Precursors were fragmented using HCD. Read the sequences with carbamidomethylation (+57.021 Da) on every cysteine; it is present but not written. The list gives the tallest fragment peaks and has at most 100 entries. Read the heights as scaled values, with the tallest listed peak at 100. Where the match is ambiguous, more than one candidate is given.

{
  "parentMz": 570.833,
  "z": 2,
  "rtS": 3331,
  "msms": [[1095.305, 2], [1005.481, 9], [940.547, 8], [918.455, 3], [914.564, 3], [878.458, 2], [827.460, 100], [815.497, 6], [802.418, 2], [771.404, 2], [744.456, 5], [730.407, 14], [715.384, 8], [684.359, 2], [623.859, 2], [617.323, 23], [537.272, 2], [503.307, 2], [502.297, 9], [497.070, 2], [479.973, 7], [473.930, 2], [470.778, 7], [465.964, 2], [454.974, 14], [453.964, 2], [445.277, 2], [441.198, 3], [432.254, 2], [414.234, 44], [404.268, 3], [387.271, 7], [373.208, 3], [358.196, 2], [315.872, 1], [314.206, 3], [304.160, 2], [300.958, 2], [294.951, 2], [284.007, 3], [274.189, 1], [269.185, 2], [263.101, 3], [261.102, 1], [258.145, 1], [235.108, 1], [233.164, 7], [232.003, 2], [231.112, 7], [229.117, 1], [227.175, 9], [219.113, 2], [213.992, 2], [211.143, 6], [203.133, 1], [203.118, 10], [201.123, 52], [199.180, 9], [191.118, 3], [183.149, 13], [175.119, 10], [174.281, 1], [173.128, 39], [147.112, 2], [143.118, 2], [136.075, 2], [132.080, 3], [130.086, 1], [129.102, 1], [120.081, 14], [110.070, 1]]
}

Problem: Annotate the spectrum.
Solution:
y1	175.119
y2	274.189
y3	387.271
y4	502.297
y5	617.323
y6	730.407
y7	827.460
y7++	414.234
y8	940.547
y8++	470.778
b2	201.123
b3	314.206
a2	173.128
int LP-CO	183.149
int LL-CO	199.180
int LP	211.143
int LL	227.175
int LD	229.117
int PLDD	441.198

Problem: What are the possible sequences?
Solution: SLLPLDDIVR
Chance of being right: 0.99

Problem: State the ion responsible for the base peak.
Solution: That peak, m/z 827.460, is y7: the last 7 residues (PLDDIVR), charge 1+.